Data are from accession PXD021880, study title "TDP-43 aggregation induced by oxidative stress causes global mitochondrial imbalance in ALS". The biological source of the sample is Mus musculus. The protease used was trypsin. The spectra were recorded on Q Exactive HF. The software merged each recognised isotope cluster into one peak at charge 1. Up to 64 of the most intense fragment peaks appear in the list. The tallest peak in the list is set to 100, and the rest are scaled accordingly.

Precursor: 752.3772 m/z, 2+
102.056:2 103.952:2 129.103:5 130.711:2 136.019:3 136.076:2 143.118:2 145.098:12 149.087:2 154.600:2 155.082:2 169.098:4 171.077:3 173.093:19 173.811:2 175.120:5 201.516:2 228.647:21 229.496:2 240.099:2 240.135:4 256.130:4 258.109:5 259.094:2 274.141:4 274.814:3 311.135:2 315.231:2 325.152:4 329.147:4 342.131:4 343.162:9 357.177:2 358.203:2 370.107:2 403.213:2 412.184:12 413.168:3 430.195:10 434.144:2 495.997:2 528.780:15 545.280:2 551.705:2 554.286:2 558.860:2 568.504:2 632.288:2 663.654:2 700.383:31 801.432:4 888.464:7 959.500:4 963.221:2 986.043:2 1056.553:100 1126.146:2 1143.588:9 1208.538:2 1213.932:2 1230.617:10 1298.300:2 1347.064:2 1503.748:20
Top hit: TATSSPASTPLSPMR (0.99)
Elemental formula: C62H106N18O23S
Error: -0.0 ppm
Cleavages seen: 10 of 14
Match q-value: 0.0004
Source protein: Ribosomal RNA processing protein 1 homolog B (Rrp1b, Q91YK2)
Organism: Mus musculus
Annotated peaks:
- y10, 1056.553
- y6, 700.383
- p, 1503.748
- b2, 173.093
- y10²⁺, 528.780
- a2, 145.098
- b5-H2O, 430.195
- y12, 1230.617
- y11, 1143.588
- b4-H2O, 343.162
- y8, 888.464
- y1, 175.120
- b3-H2O, 256.130
- y7, 801.432
- b3, 274.141
- internal-PA, 169.098
- y9, 959.500
- b2-H2O, 155.082
- y3, 403.213
- internal-PAST, 357.177